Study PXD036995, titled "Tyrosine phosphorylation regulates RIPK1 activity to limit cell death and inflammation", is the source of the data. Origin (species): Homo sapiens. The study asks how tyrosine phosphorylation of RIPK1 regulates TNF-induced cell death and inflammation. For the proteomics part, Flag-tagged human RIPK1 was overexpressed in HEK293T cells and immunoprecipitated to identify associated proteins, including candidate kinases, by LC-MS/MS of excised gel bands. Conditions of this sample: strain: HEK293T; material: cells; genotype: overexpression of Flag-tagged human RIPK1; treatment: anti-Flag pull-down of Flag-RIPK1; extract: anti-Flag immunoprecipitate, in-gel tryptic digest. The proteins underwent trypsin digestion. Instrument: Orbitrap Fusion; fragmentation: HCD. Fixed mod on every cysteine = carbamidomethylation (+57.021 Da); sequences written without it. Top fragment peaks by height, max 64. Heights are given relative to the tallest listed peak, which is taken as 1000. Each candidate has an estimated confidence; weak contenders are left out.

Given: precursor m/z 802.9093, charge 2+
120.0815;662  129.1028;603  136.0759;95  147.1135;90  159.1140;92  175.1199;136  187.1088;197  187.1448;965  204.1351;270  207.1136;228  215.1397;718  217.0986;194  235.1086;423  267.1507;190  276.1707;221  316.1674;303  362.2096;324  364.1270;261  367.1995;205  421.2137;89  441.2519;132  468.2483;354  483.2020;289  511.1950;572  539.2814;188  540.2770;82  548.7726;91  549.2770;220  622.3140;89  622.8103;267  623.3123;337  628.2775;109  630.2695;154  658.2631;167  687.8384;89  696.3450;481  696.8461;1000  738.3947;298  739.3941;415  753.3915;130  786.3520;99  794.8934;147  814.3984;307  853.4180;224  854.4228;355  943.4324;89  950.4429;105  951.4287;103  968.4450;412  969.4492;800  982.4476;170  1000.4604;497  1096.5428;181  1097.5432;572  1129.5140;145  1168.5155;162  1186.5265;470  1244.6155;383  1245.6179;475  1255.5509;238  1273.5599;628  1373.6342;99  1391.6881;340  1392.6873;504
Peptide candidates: {"TIFFKDDGNYKTR": "confident, 99%"}
Molecular formula: C73H109N19O22 | Bonds covered: 8 of 12 | Taxon: Aequorea victoria | Neutral mass: 1603.804 Da
Marked peaks:
immonium F 120.0815
immonium Y 136.0759
y1 175.1199
a2 187.1448
b2 215.1397
y2 276.1707
b3 362.2096
y9++ 548.7726
y10++ 622.3140
y6 738.3947
y7 853.4180
y8-H2O 950.4429
y8-NH3 951.4287
y8 968.4450
y9 1096.5428
y11-NH3 1373.6342